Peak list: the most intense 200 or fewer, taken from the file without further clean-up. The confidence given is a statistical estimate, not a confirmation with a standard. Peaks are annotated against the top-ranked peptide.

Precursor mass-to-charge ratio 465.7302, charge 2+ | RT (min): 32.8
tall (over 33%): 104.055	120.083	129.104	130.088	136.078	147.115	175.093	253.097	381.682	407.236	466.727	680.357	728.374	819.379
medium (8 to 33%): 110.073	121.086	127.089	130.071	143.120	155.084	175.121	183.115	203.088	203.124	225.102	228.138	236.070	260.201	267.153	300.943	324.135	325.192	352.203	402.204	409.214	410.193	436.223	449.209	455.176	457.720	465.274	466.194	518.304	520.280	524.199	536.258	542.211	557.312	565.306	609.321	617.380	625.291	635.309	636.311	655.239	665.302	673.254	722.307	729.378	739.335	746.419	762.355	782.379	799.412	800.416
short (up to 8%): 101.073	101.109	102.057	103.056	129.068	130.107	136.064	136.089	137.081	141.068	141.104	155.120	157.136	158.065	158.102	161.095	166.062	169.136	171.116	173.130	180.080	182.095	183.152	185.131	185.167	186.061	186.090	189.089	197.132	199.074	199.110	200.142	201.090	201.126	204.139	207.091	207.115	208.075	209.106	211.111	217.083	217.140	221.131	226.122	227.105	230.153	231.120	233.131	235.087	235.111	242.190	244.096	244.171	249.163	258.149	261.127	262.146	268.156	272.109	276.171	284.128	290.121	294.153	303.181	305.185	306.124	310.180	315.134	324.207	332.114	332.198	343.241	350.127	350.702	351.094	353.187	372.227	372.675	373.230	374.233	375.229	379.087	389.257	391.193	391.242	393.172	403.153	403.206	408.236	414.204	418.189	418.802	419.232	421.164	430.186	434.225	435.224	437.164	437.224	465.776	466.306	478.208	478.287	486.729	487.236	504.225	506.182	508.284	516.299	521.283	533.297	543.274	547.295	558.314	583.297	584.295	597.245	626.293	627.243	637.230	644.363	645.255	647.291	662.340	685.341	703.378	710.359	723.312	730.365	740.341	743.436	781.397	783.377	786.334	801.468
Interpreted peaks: 147.12 -> y1 +K | 310.18 -> y2 +Y | 407.24 -> y3 +P | 508.28 -> y4 +T | 565.31 -> y5 +G | 728.37 -> y6 +Y | 799.41 -> y7 +A | 203.09 -> b2 +MA | 129.10 -> y1-H2O | 130.09 -> y1-NH3 | 547.30 -> y5-H2O | 710.36 -> y6-H2O | 781.40 -> y7-H2O | 782.38 -> y7-NH3 | 175.09 -> a2 | 101.11 -> imm(K) | 104.06 -> imm(M) | 136.08 -> imm(Y) | 130.11 -> y1-H2O 13C | 137.08 -> imm(Y) 13C | 408.24 -> y3 13C | 729.38 -> y6 13C | 783.38 -> y7-NH3 13C | 800.42 -> y7 13C
Leading candidate: MAYGTPYK - 0.99
Modified residues: none | Molecular formula: C43H63N9O12S | Monoisotopic mass: 929.4317 Da | Matched intensity: 24% | Protein match: Coproporphyrin III ferrochelatase (hemH, A0A2X0R689) | Position in protein: 9-16 | Protein's organism: Brochothrix thermosphacta | Stretches of unproven order: none
Probably mixed in: DHAMSMLK/2 at m/z 466.73, with 253.10 -> b2 | 260.20 -> y2 | 324.14 -> b3 | 391.24 -> y3 | 455.18 -> b4 | 542.21 -> b5 | 609.32 -> y5 | 673.25 -> b6 | 680.36 -> y6

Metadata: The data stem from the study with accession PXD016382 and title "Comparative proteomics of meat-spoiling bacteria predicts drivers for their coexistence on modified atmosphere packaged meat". The sample: material: bacterial cells; medium: meat simulation medium; time: exponential growth phase. Protein digestion was performed with trypsin. Which instrument and fragmentation? Q Exactive HF-X and HCD.